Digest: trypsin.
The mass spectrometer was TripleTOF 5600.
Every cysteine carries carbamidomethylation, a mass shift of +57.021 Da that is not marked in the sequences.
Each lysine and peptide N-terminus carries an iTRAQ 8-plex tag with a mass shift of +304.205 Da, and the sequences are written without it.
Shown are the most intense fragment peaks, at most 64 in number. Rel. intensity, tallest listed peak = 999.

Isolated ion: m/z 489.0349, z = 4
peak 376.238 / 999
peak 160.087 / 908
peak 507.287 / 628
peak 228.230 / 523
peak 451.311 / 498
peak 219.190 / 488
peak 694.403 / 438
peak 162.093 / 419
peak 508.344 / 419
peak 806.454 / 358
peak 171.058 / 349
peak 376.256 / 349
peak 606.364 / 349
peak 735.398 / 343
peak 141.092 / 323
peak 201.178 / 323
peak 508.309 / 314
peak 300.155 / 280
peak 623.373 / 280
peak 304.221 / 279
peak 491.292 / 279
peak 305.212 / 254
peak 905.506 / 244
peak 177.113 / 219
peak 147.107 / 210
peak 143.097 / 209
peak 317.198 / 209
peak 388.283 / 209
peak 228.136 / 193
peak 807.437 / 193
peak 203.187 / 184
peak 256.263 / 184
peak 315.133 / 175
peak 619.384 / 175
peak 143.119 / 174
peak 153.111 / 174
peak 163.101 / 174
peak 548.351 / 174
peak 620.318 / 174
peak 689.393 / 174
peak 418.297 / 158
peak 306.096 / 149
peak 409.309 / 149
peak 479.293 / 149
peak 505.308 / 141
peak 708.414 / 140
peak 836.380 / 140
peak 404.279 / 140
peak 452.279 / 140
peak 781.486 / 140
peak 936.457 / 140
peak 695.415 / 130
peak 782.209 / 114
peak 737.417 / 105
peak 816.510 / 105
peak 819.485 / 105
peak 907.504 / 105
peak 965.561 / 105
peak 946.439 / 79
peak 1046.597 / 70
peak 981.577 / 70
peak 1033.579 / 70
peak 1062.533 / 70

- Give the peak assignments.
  [(451.311, "y1+"), (508.344, "y2+"), (623.373, "y3+"), (694.403, "y4+"), (376.256, "b1+"), (507.287, "b2+"), (606.364, "b3+"), (735.398, "b4+"), (806.454, "b5+"), (905.506, "b6+"), (1033.579, "b7+"), (452.279, "y6-NH3++"), (479.293, "a2+")]

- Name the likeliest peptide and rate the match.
  AMVEAVQLIADGK (near certain)

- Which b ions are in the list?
  b1, b2, b3, b4, b5, b6 and b7.